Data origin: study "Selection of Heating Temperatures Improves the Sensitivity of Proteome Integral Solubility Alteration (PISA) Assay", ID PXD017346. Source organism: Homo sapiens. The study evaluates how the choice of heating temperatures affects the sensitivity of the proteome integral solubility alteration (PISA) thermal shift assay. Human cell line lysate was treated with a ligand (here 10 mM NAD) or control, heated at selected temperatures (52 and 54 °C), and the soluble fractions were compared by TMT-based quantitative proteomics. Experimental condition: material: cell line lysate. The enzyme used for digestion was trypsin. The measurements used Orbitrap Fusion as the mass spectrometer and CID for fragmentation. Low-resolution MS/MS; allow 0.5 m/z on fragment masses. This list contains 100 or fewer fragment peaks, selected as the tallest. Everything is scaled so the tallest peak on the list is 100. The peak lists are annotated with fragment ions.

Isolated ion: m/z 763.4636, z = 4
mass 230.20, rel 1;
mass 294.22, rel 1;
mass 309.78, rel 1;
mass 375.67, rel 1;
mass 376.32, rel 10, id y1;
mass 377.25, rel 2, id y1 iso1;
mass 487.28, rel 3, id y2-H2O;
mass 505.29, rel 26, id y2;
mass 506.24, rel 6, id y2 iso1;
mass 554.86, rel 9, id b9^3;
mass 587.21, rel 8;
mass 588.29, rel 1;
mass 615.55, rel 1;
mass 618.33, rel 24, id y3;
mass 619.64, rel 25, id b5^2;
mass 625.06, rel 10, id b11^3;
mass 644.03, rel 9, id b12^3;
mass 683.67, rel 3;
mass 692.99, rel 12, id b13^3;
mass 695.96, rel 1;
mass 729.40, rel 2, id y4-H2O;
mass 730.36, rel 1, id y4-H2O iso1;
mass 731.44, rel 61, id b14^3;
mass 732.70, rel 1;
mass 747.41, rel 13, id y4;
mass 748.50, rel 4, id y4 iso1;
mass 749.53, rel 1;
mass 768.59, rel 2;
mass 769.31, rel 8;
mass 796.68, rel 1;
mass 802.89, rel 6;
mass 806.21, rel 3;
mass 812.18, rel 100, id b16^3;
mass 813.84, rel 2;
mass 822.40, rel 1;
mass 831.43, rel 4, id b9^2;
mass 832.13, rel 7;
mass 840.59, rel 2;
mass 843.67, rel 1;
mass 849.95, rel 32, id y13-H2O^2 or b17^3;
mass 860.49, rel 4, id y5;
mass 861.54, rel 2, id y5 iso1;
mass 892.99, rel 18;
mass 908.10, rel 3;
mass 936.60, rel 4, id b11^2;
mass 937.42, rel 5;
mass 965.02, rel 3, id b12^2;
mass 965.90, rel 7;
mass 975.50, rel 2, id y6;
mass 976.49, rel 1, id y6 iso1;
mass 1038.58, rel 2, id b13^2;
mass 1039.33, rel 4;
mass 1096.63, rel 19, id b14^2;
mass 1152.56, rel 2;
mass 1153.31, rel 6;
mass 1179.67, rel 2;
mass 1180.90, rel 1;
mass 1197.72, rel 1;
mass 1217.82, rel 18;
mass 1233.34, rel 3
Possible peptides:
1. [TMT6plex]-K[TMT6plex]PPVK[TMT6plex]PPTEPIGFDLEIEK[TMT6plex] [99%]
Calculated mass: 3049.8239 Da
Error: +0.5 ppm
Share of listed intensity explained: 75%
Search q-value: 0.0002
From protein: Targeting protein for Xklp2 (TPX2, Q9ULW0)
Neutral mass: 3049.825 Da
Order not fixed by the main ion series: K1-K5, P6-E9, P10-I11